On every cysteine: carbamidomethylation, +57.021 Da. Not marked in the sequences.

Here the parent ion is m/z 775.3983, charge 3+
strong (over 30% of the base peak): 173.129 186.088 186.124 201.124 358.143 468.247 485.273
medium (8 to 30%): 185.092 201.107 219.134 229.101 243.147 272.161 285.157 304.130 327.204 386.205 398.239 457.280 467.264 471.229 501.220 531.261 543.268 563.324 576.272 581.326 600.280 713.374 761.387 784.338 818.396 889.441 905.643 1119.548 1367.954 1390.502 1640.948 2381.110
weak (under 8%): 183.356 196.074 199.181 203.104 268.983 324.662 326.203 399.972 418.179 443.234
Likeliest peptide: SLANVILGGYGTTSTAGGKPMEIS, good, 90%
Elemental formula: C100H166N26O35S; Calculated mass: 2323.1730 Da; Error: +0.0 ppm; Bond coverage: 8 of 23; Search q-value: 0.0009; Taxon: Mus musculus; Precursor neutral mass: 2323.173 Da; Residues the ladder does not order: S1-L2, I6-T15, A16-G17, G18-K19, P20-E22, I23-S24
Peak labels:
* 173.13 = a2
* 185.09 = internal TT-H2O
* 186.09 = internal AN
* 186.12 = internal GK
* 201.11 = internal PM-CO
* 201.12 = b2
* 203.10 = internal TT
* 219.13 = y2
* 229.10 = internal PM
* 243.15 = internal GGK
* 272.16 = b3
* 285.16 = internal ANV
* 327.20 = internal NVI
* 358.14 = internal PME
* 386.21 = b4
* 398.24 = internal LANV
* 457.28 = a5
* 467.26 = b5-H2O
* 468.25 = b5-NH3
* 471.23 = internal PMEI
* 485.27 = b5
* 576.27 = y5
* 581.33 = b6-NH3
* 761.39 = y7
* 889.44 = y9

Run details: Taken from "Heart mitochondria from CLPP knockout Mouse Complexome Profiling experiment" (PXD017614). The biological material was derived from Mus musculus. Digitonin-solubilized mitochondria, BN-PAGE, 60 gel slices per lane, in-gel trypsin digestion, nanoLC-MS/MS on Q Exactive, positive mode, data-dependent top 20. Enzymatic digestion was performed using trypsin. Spectra were acquired on Q Exactive. The software merged each recognised isotope cluster into one peak at charge 1.